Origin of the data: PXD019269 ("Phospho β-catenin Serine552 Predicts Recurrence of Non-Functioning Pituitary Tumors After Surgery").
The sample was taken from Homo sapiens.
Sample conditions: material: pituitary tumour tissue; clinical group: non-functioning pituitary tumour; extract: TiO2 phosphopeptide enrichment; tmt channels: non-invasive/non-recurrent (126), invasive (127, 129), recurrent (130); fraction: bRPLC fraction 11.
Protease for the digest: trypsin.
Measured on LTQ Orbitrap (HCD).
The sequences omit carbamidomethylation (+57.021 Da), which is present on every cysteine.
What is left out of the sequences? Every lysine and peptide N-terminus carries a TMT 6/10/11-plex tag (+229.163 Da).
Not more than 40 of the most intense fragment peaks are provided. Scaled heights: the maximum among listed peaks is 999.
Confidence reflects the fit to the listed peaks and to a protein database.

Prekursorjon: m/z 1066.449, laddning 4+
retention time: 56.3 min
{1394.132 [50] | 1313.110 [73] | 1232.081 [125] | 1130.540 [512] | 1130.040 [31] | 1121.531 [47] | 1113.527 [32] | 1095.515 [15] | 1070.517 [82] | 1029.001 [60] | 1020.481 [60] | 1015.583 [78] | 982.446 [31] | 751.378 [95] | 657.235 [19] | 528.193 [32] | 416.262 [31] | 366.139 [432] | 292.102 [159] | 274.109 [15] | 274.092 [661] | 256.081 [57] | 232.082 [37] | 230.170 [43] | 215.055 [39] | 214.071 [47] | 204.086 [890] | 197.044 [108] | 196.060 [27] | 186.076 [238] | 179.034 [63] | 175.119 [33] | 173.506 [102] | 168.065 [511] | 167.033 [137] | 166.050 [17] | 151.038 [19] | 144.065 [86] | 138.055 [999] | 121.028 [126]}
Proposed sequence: GTFTDCALAN[Glycan:HexNAc4Hex5NeuAc2]MTEQIR picked at isotope +1 (90%)
Molecular formula: C167[13C]4H278N29[15N]O90S2 | Calculated monoisotopic mass: 4260.7645 Da | Explained intensity: 82% | Taxon: Homo sapiens | Stretches of unproven order: G1-D5, C6-A7, A9-E13, Q14-I15
Assigned peaks: ox HexNAc fragment (138.06), ox HexNAc fragment (144.07), ox HexNAc-2H2O (168.07), y1 (175.12), ox HexNAc-H2O (186.08), ox HexNAc (204.09), cleaved tag (230.17), ox NeuAc-H2O (274.09), ox NeuAc (292.10), ox HexHexNAc (366.14), y3 (416.26), ox Hex2HexNAc (528.19), ox HexHexNAcNeuAc (657.24), b5 (751.38), b7 (982.45), Y0++ (1029.00), b8 (1095.52), Y1++ (1130.54), Y2++ (1232.08), Y3++ (1313.11), Y4++ (1394.13)